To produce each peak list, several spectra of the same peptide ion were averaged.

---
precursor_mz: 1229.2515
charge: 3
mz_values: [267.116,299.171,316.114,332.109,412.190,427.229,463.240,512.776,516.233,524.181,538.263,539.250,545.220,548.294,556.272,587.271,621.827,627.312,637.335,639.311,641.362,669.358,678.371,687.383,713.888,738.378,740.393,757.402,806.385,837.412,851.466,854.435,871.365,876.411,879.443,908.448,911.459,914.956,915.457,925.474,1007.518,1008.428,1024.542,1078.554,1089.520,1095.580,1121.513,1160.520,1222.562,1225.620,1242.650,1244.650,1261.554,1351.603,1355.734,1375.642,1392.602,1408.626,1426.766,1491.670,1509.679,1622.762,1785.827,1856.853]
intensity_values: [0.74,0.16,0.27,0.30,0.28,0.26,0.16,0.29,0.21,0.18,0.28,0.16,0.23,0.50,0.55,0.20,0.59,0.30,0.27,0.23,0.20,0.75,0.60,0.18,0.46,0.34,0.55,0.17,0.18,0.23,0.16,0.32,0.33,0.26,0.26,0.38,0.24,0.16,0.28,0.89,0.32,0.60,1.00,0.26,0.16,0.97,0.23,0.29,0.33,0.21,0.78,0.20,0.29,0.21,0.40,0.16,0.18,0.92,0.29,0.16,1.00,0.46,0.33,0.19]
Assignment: LGGAQEIAN[Deamidated]AVAFLASDEAAYITGETLHVN[Deamidated]GGMYMV
Confidence in the match: fairly confident
Also possible: nothing close
Explained intensity: 43% | Bond coverage: 16 of 35 | From protein: 3-oxoacyl-[acyl-carrier-protein] reductase FabG (fabG, P0AEK2) | Protein positions: 209-244 | Order not shown by the fragments: L1-A4, N9-A19, V29-M33, Y34-V36
Annotated peaks: y14 (1509.68), y13 (1408.63), b7 (669.36), y9 (1008.43), b6 (556.27), b8 (740.39), y15 (1622.76), b10-H2O (908.45), y11 (1222.56), y8 (871.37), y16 (1785.83), b11-H2O (1007.52), internal SDE (332.11), y3 (412.19), b6-H2O (538.26), internal DEA (316.11), b12-H2O (1078.55), b5 (427.23), b9-H2O (837.41), y10 (1121.51), b13-H2O (1225.62), y12 (1351.60), a7 (641.36), y17 (1856.85), y14-H2O (1491.67), b6-NH3 (539.25), b4 (299.17)

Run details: Taxonomy: Escherichia coli. Precursors were fragmented using HCD.